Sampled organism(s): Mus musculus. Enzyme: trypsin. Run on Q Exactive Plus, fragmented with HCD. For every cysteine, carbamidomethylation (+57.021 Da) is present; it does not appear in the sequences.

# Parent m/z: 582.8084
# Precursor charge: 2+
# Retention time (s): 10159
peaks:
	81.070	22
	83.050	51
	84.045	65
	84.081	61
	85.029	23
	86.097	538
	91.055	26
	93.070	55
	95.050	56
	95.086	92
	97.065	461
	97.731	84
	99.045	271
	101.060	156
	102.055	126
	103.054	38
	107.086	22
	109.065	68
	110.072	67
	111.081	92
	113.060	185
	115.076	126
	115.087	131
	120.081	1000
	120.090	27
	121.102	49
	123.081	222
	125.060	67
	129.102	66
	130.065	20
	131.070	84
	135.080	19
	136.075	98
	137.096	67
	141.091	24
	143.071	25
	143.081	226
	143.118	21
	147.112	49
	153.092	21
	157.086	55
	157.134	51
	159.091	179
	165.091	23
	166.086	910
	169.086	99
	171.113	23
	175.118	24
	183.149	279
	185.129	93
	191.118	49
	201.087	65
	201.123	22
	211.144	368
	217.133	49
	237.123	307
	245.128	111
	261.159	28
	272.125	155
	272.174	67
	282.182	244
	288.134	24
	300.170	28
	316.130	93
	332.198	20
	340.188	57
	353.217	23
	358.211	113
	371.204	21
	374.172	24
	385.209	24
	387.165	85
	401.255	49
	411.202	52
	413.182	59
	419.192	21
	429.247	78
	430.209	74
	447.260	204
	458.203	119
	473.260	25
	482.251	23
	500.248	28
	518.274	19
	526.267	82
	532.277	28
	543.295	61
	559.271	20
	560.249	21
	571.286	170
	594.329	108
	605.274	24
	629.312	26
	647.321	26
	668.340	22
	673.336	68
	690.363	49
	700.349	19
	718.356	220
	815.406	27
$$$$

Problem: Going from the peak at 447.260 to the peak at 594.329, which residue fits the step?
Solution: The distance between the peaks is 147.069, which fits the residue mass of phenylalanine (F), 147.068.

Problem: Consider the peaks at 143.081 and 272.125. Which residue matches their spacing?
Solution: Taking the difference yields 129.044, in agreement with glutamate (E), residue mass 129.043.

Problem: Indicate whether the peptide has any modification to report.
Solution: None.

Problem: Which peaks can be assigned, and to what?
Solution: 166.086 (y1+) | 237.123 (y2+) | 447.260 (y4+) | 594.329 (y5+) | 143.081 (b2+) | 272.125 (b3+) | 458.203 (b4+) | 571.286 (b5+) | 718.356 (b6+) | 815.406 (b7+) | 332.198 (y3-H2O+) | 429.247 (y4-H2O+) | 700.349 (b6-H2O+) | 115.087 (a2+) | 430.209 (a4+) | 543.295 (a5+) | 690.363 (a6+) | 157.134 (internal-LA-CO) | 183.149 (internal-PL-CO) | 185.129 (internal-LA) | 201.087 (internal-AE) | 211.144 (internal-PL) | 217.133 (internal-FP-CO) | 245.128 (internal-FP) | 261.159 (internal-LF) | 272.174 (internal-WL-CO) | 282.182 (internal-PLA) | 288.134 (internal-EW-CO) | 300.170 (internal-WL) | 316.130 (internal-EW) | 358.211 (internal-LFP) | 387.165 (internal-AEW) | 500.248 (internal-AEWL) | 84.045 (Imm-E-H2O) | 86.097 (Imm-L/I) | 102.055 (Imm-E) | 120.081 (Imm-F) | 159.091 (Imm-W)

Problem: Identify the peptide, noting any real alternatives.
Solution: AAEWLFPLAF
Estimated confidence: 99%

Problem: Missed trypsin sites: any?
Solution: No missed sites.

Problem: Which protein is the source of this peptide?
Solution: NAD(+) hydrolase SARM1 (Sarm1, Q6PDS3), residues 250 to 259.